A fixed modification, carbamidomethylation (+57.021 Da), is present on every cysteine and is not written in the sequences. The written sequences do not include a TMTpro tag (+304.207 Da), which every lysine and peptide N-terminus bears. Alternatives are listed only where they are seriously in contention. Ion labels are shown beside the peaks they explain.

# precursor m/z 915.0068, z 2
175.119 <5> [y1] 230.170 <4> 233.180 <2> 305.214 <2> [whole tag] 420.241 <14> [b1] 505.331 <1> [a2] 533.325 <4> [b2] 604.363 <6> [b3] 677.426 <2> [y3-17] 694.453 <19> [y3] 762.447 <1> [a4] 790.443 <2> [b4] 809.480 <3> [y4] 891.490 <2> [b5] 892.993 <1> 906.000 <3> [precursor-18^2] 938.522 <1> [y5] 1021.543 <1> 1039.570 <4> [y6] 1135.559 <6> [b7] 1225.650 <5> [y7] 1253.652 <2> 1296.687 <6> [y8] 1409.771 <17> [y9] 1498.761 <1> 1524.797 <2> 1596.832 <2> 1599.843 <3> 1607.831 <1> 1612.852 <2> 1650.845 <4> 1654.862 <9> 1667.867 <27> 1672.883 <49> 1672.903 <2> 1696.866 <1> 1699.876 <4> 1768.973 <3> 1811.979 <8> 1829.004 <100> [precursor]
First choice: DIAWTEDSKR - 99%
PTMs: only the fixed ones; Precursor mass error: +0.8 ppm; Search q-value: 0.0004; Taxon: Python bivittatus; Neutral mass: 1827.999 Da

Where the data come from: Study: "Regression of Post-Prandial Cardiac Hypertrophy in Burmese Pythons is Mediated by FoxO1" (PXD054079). Taxon: Python bivittatus. Experimental condition: material: heart ventricle tissue; mixed: pooled feeding timepoints (TMT multiplex). The digesting enzyme was trypsin. MS used: Q Exactive HF-X. Note that fragments of known charge are reported as if singly charged.